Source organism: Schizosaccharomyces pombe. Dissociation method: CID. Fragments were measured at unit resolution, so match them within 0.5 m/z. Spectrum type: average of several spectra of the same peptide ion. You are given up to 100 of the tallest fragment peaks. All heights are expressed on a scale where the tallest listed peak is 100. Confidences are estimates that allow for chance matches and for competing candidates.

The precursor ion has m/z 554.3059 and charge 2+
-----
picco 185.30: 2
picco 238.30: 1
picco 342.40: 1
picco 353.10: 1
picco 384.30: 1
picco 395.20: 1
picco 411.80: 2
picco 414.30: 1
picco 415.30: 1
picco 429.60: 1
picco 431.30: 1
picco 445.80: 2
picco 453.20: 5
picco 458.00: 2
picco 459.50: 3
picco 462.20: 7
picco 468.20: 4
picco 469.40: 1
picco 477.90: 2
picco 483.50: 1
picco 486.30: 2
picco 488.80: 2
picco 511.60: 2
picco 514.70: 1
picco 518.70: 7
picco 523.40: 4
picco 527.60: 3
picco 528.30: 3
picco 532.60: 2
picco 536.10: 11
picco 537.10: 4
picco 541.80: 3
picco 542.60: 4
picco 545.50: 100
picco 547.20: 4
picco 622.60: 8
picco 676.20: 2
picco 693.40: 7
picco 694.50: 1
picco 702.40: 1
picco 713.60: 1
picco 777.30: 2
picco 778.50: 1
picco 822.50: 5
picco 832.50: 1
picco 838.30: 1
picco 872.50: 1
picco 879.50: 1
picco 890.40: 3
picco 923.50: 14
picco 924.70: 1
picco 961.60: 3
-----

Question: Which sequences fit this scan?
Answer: LATEAYQLAK (confidence 99%)

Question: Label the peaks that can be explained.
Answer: 411.80 y7++; 459.50 y4; 488.80 y9-H2O++; 545.50 precursor-H2O++; 622.60 y5; 693.40 y6; 694.50 y6 isotope; 822.50 y7; 890.40 b8; 923.50 y8; 961.60 b9